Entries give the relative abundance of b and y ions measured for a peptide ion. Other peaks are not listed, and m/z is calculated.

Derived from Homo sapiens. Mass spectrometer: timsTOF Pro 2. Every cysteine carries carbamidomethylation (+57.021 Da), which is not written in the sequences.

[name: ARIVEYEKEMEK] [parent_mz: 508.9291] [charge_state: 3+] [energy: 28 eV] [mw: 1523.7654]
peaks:
276.155|48% = y2,332.670|100% = y5++,341.230|49% = b3,397.192|55% = y6++,407.196|73% = y3,440.298|64% = b4,478.723|55% = y7++,536.238|74% = y4
559.796|41% = b9++,569.341|37% = b5,592.779|65% = y9++,625.316|62% = b10++,649.321|80% = y10++,664.333|53% = y5,689.837|65% = b11++,732.404|92% = b6
793.376|95% = y6,861.446|67% = b7,956.439|28% = y7,989.541|7% = b8

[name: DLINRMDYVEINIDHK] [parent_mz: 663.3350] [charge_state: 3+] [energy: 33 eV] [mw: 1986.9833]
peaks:
284.172|42% = y2,342.202|40% = b3,399.199|100% = y3,434.730|69% = y7++,456.245|37% = b4,484.264|50% = y8++,512.283|40% = y4,560.776|32% = b9++
612.346|68% = b5,625.298|53% = b10++,626.326|47% = y5,739.410|35% = y6,766.880|68% = y12++,823.901|49% = y13++,858.414|53% = b7,868.452|47% = y7
880.443|96% = y14++,921.446|32% = b15++,967.521|22% = y8,1021.477|38% = b8,1120.546|64% = b9,1130.584|32% = y9,1245.611|30% = y10,1249.588|12% = b10
1362.672|67% = b11,1376.651|40% = y11

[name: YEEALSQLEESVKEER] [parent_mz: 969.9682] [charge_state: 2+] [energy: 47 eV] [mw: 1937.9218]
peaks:
304.162|44% = y2,422.156|51% = b3,433.204|54% = y3,493.193|36% = b4,561.299|25% = y4,606.277|41% = b5,660.367|49% = y5,693.309|43% = b6
747.400|7% = y6,821.368|55% = b7,876.442|23% = y7,1005.485|100% = y8,1063.494|20% = b9,1118.569|42% = y9,1246.627|42% = y10,1333.659|66% = y11
1446.743|18% = y12,1517.781|34% = y13,1635.775|39% = b14,1646.823|46% = y14

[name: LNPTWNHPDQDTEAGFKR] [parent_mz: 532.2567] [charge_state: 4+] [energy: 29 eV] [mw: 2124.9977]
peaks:
303.214|68% = y2,450.282|41% = y3,507.304|68% = y4,578.341|49% = y5,602.281|64% = b10++,632.302|78% = y11++,700.831|55% = y12++,707.383|93% = y6
726.357|33% = b6,757.853|66% = y13++,808.431|53% = y7,850.892|100% = y14++,901.416|42% = y15++,912.403|6% = b16++,923.458|30% = y8,1051.517|51% = y9
1263.596|39% = y11,1400.655|39% = y12

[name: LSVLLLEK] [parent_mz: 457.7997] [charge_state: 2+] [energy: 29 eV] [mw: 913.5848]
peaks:
276.155|100% = y2,300.192|51% = b3,389.239|79% = y3,413.276|48% = b4,502.324|81% = y4,615.408|81% = y5,714.476|69% = y6,801.508|97% = y7

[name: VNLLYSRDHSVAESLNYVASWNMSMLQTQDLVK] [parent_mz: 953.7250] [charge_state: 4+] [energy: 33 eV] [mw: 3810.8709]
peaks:
246.181|15% = y2,416.232|93% = y7++,472.774|94% = y8++,474.292|26% = y4,538.294|68% = y9++,581.810|55% = y10++,593.304|95% = b10++,602.351|32% = y5
603.350|39% = b5,647.331|74% = y11++,703.398|97% = y6,797.392|71% = y13++,831.457|52% = y7,840.908|28% = y14++,842.936|58% = b15++,876.426|42% = y15++
899.958|46% = b16++,944.541|41% = y8,981.489|44% = b17++,1031.024|77% = b18++,1066.542|44% = b19++,1075.582|37% = y9,1110.058|56% = b20++,1162.614|100% = y10
1203.098|19% = b21++,1260.119|60% = b22++,1293.654|42% = y11,1407.697|53% = y12,1483.705|43% = y26++

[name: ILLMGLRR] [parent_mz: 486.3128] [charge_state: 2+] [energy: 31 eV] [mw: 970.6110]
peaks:
331.220|34% = y2,340.259|18% = b3,501.326|43% = y4,528.321|30% = b5,632.366|79% = y5,641.405|42% = b6,745.450|100% = y6,797.507|40% = b7
858.534|45% = y7